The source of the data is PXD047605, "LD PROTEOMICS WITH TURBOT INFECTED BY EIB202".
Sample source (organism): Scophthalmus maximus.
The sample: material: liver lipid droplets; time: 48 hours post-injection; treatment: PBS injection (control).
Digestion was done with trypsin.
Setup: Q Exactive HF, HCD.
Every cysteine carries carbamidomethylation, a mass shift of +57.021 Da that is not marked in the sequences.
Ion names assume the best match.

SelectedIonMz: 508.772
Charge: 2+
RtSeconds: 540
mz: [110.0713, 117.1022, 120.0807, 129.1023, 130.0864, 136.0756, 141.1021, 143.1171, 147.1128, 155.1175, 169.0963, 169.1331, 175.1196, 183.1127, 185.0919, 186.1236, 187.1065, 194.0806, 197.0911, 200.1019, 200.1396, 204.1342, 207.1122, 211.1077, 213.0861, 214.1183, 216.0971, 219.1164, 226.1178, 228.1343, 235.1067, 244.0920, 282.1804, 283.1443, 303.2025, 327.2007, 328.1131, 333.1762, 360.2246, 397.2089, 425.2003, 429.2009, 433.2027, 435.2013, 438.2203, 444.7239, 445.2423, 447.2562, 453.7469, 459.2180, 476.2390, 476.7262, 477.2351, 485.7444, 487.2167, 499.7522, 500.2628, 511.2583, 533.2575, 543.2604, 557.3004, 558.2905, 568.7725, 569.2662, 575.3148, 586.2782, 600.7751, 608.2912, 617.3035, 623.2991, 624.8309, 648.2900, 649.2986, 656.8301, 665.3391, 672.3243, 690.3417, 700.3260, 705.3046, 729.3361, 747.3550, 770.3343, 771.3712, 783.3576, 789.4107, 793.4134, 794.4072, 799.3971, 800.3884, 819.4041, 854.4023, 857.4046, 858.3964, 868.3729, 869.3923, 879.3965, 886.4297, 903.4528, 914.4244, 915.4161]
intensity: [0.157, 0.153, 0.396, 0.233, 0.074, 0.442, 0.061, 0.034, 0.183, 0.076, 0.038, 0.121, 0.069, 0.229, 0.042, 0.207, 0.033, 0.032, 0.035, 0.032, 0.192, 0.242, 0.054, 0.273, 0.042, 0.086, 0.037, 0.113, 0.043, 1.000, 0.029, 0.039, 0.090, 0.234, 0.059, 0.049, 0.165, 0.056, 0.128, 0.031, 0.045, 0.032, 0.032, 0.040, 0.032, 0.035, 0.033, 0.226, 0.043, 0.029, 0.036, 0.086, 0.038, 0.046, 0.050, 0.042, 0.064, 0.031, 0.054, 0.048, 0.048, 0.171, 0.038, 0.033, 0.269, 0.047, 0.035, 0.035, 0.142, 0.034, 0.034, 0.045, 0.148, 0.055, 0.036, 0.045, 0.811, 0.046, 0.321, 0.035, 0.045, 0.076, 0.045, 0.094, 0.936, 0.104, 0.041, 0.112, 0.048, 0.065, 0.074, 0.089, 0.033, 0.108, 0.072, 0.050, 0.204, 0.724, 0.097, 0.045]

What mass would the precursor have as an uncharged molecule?
Neutral mass: 1015.529 Da; formula: (m/z − 1.00728) × 2.

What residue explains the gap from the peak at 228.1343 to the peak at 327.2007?
The gap equals 99.0664 and corresponds to valine (V), which has a residue mass of 99.0684.

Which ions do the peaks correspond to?
228.13 b2, 789.41 y8, 690.34 y7, 903.45 y9, 211.11 b2-NH3, 575.31 y6, 204.13 y2, 129.10 y1-H2O, 447.26 y5, 186.12 y2-H2O, 886.43 y9-NH3, 200.14 a2, 147.11 y1, 558.29 y6-NH3, 360.22 y4, 214.12 internal NV, 130.09 y1-NH3, 500.26 precursor-NH3++, 303.20 y3, 327.20 b3, 557.30 y6-H2O, 672.32 y7-H2O, 425.20 b4-NH3, 244.09 internal DQ, 216.10 internal QS, 187.11 y2-NH3

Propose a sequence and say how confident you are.
#1 INVDQSGVGK (very strong)